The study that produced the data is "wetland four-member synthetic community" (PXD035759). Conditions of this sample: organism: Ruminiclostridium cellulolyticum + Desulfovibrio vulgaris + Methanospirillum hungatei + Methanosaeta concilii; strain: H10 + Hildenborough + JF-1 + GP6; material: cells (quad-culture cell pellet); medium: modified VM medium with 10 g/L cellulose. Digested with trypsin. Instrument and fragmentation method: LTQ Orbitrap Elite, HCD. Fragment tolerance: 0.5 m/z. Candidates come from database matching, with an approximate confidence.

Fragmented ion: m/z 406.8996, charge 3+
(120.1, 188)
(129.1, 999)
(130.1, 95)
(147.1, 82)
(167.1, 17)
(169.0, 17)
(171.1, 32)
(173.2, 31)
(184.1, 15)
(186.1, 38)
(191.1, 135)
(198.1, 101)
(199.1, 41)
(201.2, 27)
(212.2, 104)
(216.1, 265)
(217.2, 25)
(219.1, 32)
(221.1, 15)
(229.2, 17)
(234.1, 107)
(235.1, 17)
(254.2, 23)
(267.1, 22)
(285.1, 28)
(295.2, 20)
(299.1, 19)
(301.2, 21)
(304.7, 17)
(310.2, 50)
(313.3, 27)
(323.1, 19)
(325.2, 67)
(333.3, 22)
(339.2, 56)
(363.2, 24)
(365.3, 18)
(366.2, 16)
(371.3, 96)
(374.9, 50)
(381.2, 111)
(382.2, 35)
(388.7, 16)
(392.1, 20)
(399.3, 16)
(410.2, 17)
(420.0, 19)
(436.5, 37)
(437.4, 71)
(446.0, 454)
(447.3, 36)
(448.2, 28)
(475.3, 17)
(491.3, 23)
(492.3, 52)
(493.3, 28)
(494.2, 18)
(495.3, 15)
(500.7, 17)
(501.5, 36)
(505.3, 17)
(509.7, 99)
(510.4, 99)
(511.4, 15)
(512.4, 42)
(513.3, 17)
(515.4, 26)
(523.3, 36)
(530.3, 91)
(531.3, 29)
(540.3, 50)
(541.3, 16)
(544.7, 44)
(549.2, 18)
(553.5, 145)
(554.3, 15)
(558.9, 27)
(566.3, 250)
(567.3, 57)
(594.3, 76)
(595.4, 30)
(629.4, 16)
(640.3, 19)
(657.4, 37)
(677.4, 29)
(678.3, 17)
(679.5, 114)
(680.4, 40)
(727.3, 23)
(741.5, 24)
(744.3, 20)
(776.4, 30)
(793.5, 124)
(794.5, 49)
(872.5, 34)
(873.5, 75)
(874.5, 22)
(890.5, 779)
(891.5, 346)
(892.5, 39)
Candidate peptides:
1) LSKPNLGQFSK 99%
Modifications: none
Intensity explained: 64%
Bonds covered: 9 of 10
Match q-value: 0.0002
Order taken from the database: G7-Q8
Interpreted peaks: 120.1 [imm F], 129.1 [y1-18], 147.1 [y1], 173.2 [a2], 191.1 [y3^2], 201.2 [b2], 216.1 [y2-18], 234.1 [y2], 381.2 [y3], 382.2 [y3 M+1], 446.0 [y8^2], 491.3 [y4-18], 492.3 [y4-17], 509.7 [y9^2], 540.3 [b5], 541.3 [b5 M+1], 553.5 [y10^2], 566.3 [y5], 567.3 [y5 M+1], 679.5 [y6], 680.4 [y6 M+1], 793.5 [y7], 794.5 [y7 M+1], 890.5 [y8], 891.5 [y8 M+1]